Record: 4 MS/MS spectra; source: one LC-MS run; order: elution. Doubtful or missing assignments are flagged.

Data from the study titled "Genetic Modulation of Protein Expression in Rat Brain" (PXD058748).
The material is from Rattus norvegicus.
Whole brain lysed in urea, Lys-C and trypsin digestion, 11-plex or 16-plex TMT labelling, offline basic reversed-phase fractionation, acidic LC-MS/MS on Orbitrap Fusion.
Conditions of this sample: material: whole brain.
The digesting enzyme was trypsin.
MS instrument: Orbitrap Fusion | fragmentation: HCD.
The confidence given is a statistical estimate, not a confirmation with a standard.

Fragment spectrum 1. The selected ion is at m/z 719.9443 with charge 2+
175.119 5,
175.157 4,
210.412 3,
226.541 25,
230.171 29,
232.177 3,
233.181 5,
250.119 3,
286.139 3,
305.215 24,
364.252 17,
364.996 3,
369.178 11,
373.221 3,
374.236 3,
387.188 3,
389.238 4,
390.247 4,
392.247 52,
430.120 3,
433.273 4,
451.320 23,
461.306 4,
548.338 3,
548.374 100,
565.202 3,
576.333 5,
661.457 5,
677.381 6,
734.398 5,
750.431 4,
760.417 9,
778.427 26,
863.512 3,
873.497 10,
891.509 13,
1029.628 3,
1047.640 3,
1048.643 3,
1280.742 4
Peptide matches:
1) [+304.2071]-SPSTTLPK[+304.2071], good, 90%
Fragment matches:
451.320,y1
548.374,y2
661.457,y3
1047.640,y7
392.247,b1
576.333,b3
677.381,b4
778.427,b5
891.509,b6
1029.628,y7-H2O
760.417,b5-H2O
873.497,b6-H2O
364.252,a1
461.306,a2
548.338,a3
750.431,a5
863.512,a6
286.139,int. PST
387.188,int. PSTT
305.215,intact tag
1048.643,y7 isotope

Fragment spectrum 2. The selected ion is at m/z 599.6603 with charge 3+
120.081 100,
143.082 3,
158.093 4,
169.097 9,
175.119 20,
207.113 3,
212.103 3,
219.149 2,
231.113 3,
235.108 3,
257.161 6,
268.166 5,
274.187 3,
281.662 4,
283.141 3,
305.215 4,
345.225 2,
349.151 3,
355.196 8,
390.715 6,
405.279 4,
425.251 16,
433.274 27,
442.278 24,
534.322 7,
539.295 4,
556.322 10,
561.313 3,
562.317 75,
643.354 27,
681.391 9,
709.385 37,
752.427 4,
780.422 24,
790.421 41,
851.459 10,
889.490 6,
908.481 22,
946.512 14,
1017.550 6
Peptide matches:
1) [+304.2071]-DPVNSSLHSNPLGR, good, 90%
Fragment matches:
175.119,y1
345.225,y3
442.278,y4
556.322,y5
643.354,y6
1017.550,b7
158.093,y1-NH3
425.251,y4-NH3
539.295,y5-NH3
268.166,int. PLG
305.215,intact tag

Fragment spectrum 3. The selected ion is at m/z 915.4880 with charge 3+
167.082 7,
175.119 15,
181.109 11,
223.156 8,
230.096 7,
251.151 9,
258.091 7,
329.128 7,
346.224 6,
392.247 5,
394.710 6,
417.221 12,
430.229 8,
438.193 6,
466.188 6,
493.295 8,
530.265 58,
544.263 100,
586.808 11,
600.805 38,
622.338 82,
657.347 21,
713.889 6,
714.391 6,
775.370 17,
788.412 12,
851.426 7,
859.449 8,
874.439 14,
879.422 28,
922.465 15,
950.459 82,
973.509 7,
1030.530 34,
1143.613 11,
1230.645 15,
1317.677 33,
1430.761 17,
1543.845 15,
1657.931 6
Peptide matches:
1) [+304.2071]-MEYLDMVLNETLRLYPIGNR, tentative, 60%
2) another sequence or form, tentative, 40%
Fragment matches:
175.119,y1
1657.931,y14
1143.613,b16^2+
714.391,y12-H2O^2+

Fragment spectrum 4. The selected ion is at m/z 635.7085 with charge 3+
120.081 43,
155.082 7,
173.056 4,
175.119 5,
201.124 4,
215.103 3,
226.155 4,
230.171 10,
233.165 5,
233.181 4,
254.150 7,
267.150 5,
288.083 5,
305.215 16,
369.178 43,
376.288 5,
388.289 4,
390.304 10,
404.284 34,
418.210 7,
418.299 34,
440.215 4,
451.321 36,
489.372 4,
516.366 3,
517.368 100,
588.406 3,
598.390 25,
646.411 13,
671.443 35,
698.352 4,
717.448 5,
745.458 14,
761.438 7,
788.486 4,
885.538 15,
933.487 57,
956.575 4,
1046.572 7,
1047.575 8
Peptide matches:
1) [+304.2071]-LVPGNVDPMLNK[+304.2071], speculative, 20%
2) [+304.2071]-LTPSRPSPLPHRSR, speculative, 15%
3) another sequence or form, fair, 65%
Fragment matches for the first candidate:
451.321,y1
418.299,b1
517.368,b2
671.443,b4
390.304,a1
489.372,a2
254.150,int. VPG
305.215,intact tag